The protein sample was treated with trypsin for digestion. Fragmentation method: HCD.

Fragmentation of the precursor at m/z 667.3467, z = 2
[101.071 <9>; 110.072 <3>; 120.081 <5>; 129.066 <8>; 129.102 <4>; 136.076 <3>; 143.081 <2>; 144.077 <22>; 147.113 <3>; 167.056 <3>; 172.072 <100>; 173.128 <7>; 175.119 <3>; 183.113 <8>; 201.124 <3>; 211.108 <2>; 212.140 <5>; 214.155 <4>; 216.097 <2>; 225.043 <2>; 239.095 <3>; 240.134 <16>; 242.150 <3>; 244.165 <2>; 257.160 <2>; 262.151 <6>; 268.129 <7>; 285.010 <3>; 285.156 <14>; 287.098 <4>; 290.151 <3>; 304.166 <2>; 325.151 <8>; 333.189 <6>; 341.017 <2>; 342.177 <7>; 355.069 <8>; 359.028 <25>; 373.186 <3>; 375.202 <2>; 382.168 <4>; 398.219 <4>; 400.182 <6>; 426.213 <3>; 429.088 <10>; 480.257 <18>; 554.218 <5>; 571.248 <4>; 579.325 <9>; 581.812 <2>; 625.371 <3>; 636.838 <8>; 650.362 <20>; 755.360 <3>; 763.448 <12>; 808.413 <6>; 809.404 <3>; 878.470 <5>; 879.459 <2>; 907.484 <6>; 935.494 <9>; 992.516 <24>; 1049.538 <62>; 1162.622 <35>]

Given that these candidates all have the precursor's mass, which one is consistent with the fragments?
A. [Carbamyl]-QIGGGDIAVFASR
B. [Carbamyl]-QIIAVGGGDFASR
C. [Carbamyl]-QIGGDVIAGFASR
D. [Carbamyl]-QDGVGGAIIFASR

A, sequence [Carbamyl]-QIGGGDIAVFASR. The b and y ion matches total 17 for A, 10 for B, 12 for C and 8 for D.

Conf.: 99%
Labelled peaks:
ion	m/z
b1	172.07
y11	1049.54
y12	1162.62
y10	992.52
a1	144.08
y6	650.36
y4	480.26
b2	285.16
y7	763.45
immonium Q	101.07
y5	579.33
y9	935.49
b3-NH3	325.15
b3	342.18
b2-NH3	268.13
y2	262.15
y3	333.19
y8	878.47
immonium F	120.08
b6-NH3	554.22
b4-NH3	382.17
GGGD internal	287.10
b6	571.25
y1	175.12
y12^2	581.81
a2	257.16